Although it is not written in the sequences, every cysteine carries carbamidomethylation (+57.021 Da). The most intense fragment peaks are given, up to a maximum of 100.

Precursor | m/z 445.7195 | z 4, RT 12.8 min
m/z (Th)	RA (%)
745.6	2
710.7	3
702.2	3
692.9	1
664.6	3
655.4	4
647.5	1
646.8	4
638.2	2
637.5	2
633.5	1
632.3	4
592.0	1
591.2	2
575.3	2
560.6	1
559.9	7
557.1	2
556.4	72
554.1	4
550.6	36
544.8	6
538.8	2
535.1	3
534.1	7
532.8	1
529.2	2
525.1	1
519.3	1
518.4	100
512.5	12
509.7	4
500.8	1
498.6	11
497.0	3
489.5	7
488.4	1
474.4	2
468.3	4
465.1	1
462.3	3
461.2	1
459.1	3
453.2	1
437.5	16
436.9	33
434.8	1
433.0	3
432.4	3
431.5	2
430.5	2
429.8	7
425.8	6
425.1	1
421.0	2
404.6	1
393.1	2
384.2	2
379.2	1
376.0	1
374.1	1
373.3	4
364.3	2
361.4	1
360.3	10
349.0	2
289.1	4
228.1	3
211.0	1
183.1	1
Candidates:
* LNSHM(ox)N(deam)ALHLGSQANR (confidence 0.75)
* LN(deam)SHM(ox)NALHLGSQANR (confidence 0.20)
The peaks do not settle the modification site.
Organism: Homo sapiens
Precursor neutral mass: 1778.849 Da
Peaks accounted for (top candidate): 518.4: b9++ or y14+++ | 556.4: y15+++ | 437.5: y12-H2O+++ | 512.5: y14-H2O+++ | 498.6: y9++ | 360.3: y3 | 646.8: b12++ | 632.3: y6 | 289.1: y2 | 228.1: b2 | 575.3: y5 | 361.4: y3 isotope | 633.5: y6 isotope

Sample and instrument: The biological source of the sample is Homo sapiens. Sample conditions: strain: HEK293T; material: Flag-immunopurified G6PD from cells; genotype: G6PD site-specific acetyl-lysine K386; extract: in-gel trypsin digest of G6PD band. The digest was prepared with trypsin. Recorded with CID fragmentation (instrument: LTQ Orbitrap). Fragment m/z values are accurate only to about 0.5.